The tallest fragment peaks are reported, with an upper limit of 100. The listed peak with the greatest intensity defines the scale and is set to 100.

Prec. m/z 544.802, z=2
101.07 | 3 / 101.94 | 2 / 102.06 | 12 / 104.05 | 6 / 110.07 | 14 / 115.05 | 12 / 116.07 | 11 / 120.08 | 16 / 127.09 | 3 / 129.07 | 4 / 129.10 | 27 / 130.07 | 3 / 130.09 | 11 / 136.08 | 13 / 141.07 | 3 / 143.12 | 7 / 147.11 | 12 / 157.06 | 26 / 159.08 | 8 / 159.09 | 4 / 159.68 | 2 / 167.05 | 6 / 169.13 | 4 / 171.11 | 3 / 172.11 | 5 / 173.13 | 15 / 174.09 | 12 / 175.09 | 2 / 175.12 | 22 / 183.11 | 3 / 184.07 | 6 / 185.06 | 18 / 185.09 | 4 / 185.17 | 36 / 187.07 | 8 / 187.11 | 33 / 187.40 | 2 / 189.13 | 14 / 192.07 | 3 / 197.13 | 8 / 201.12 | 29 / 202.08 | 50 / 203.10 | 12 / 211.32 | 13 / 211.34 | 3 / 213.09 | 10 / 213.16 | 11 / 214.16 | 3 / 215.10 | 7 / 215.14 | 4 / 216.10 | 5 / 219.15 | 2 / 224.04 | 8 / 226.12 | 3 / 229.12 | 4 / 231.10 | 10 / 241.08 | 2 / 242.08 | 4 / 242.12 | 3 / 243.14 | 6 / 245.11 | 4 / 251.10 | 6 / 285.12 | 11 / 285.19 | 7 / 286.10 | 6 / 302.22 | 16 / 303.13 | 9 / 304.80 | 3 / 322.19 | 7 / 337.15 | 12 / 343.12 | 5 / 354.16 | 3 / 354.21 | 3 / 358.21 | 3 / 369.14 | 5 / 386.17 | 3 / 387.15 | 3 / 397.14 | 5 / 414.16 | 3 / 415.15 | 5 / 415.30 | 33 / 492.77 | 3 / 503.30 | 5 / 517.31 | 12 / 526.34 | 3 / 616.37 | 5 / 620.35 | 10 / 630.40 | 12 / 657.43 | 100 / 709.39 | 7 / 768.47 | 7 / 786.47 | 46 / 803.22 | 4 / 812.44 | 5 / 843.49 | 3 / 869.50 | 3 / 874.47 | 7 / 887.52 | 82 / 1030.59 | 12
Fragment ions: y1 +R(me) = 189.13, y2 +L = 302.22, y3 +L = 415.30, y5 +LE = 657.43, y6 +E = 786.47, y7 +T = 887.52, b2 +SN = 202.08, b3 +T = 303.13, y1-NH3 = 172.11, y2-NH3 = 285.19, y4-H2O = 526.34, y6-H2O = 768.47, y7-H2O = 869.50, y8-NH3++ = 492.77, b2-H2O = 184.07, b2-NH3 = 185.06, b3-H2O = 285.12, b3-NH3 = 286.10, b4-H2O = 414.16, b4-NH3 = 415.15, a2 = 174.09, internal TE-CO = 203.10, internal TE-H2O = 213.09, internal EL-CO = 215.14, internal NT = 216.10, internal TE = 231.10, internal EL = 243.14, Imm-E = 102.06
Top hit: SNTELELLR(me)
Probability correct: 90%
Other contenders: none
Molecular formula: C46H81N13O17; Theoretical neutral mass: 1087.5873 Da; Bond coverage: 6 of 8; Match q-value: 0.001; Taxon: Bacillus subtilis; Order taken from the database: S1-N2, L5-E6

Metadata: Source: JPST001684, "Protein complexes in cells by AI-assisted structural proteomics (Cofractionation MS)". Organism of origin: Bacillus subtilis subsp. subtilis str. 168. Sample details: strain: 168. Enzyme: trypsin. Which instrument? Q Exactive.